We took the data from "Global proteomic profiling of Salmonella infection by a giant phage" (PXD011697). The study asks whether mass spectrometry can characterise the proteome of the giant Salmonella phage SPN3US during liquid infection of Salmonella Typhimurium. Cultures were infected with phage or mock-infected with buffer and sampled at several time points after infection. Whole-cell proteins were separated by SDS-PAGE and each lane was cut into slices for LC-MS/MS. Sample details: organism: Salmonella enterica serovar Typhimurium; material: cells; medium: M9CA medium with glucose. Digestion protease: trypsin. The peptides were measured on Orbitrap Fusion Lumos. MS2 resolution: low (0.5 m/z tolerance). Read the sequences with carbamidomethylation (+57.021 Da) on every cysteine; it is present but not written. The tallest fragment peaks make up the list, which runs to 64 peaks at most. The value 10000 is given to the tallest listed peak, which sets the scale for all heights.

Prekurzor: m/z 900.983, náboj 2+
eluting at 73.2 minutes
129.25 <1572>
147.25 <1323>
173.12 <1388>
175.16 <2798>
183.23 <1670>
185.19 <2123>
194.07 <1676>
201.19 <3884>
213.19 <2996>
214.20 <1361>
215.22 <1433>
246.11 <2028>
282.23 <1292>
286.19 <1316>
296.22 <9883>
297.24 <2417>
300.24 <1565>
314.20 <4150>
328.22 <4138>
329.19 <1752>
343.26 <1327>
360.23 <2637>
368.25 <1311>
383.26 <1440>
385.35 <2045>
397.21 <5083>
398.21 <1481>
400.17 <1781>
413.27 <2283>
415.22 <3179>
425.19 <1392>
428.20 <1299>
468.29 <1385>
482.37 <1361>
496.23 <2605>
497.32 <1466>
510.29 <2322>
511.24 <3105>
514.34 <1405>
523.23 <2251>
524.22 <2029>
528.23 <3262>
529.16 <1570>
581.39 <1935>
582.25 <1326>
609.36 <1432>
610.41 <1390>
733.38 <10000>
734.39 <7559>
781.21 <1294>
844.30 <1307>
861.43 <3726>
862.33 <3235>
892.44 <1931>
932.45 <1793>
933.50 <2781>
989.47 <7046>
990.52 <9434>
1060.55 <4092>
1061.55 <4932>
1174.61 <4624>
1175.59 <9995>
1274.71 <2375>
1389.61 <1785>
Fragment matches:
mz,ion
733.38,y6
296.22,b3-H2O
989.47,y9
1174.61,y11
314.20,b3
1060.55,y10
201.19,b2
861.43,y7
528.23,b5
175.16,y1
360.23,y3
510.29,b5-H2O
413.27,b4
523.23,y4
385.35,a4
246.11,y2
932.45,y8
183.23,b2-H2O
609.36,b6-H2O
173.12,a2
343.26,y3-NH3
286.19,a3
Candidate sequences:
1) LSIVDVNAGAQPLYNAR | very strong
Mods: none; Calculated monoisotopic mass: 1799.9530 Da; Share of listed intensity explained: 42%; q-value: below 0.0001; Neutral mass: 1799.951 Da